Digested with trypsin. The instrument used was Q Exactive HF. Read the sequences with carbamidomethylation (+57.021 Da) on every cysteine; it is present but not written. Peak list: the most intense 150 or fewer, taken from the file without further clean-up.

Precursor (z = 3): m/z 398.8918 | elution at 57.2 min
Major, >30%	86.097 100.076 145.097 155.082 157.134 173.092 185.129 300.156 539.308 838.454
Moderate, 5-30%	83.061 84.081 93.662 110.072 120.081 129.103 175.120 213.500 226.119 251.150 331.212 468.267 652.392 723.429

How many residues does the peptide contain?
12 residues in total.

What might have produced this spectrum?
ATALDAIAHGVR
ID confidence: confident, 99%

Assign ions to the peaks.
86.097	Imm-L/I
110.072	Imm-H
145.097	a2
155.082	b2-H2O
157.134	int(AL-CO)
173.092	b2
175.120	y1
185.129	int(AL)
226.119	b3-H2O
300.156	int(ALD)
331.212	y3
468.267	y4
539.308	y5
652.392	y6
723.429	y7
838.454	y8

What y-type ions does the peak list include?
y1, y3, y4, y5, y6, y7 and y8.